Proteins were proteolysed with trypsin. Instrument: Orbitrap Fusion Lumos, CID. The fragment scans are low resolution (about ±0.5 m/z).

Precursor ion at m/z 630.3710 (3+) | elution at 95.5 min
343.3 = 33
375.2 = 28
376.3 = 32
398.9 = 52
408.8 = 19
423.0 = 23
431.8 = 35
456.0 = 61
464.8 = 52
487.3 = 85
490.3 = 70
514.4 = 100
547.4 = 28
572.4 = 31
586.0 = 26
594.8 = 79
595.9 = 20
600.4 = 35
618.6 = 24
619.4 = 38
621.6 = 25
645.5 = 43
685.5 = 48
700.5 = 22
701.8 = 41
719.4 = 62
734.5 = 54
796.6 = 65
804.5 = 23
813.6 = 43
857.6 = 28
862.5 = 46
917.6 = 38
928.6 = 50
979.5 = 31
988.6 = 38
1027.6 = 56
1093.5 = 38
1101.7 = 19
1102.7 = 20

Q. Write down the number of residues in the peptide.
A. Residues: 9.

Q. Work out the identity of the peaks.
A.
796.6 → y4+
398.9 → y4++
813.6 → b3+
1093.5 → b5+
343.3 → b1+
376.3 → y1+
547.4 → b5++ or b6-H3PO4++

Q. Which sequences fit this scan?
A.
* [TMT6plex]-ILK[TMT6plex]S[Phospho]LPC[Carbamidomethyl]YK[TMT6plex], probability 0.95

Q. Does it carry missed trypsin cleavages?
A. The number of missed sites is 1: after K3.

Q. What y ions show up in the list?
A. y1 and y4.

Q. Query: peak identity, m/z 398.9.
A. For m/z 398.9, the assignment is y4++: the last 4 residues (PCYK), charge 2+.

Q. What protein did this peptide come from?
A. Sacsin (SACS, Q9NZJ4), residues 3406 to 3414.